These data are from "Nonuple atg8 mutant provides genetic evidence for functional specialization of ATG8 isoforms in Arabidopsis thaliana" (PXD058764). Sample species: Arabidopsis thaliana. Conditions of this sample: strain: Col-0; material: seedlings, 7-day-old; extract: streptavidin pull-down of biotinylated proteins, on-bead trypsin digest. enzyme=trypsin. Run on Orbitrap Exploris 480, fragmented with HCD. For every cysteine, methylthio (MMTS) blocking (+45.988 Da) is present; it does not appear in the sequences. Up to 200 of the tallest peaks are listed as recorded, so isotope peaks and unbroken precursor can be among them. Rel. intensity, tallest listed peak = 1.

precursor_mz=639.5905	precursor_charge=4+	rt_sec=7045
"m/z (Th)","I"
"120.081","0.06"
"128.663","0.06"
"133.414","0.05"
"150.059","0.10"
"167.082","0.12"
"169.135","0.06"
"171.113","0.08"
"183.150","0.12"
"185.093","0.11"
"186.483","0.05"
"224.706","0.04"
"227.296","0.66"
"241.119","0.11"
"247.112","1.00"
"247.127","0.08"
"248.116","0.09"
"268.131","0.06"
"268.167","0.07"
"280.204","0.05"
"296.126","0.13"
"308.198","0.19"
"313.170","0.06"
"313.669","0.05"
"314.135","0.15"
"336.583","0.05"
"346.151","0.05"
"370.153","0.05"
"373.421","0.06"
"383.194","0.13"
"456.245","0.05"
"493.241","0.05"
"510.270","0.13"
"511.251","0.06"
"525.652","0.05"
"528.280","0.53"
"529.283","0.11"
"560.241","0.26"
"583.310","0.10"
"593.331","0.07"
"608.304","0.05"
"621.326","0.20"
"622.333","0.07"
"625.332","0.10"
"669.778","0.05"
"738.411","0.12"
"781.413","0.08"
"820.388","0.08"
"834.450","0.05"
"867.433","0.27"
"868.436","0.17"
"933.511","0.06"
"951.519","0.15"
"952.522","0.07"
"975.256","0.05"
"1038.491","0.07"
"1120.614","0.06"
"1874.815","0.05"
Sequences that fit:
  IGAATNPIPVADISPTVAPPIPSEPM, 0.90
Modifications: none
Measured neutral mass: 2554.333 Da
Order taken from the database: I1-G2, A3-N6, P9-A18, P19-I21, P22-E24
Fragment annotation: 150.059 = y1+, 247.112 = y2+, 560.241 = y5+, 867.433 = y8+, 171.113 = b2+, 528.280 = b6+, 625.332 = b7+, 738.411 = b8+, 510.270 = b6-H2O+, 511.251 = b6-NH3+, 608.304 = b7-NH3+, 167.082 = internal-SP-H2O, 185.093 = internal-SP, 268.167 = internal-PVA, 296.126 = internal-PSE-H2O, 308.198 = internal-PIP, 314.135 = internal-PSE, 383.194 = internal-PVAD, 583.310 = internal-PVADIS, 593.331 = internal-PIPVAD, 621.326 = internal-PPIPSE, 248.116 = y2+ M+1, 529.283 = b6+ M+1, 622.333 = internal-PPIPSE M+1, 868.436 = y8+ M+1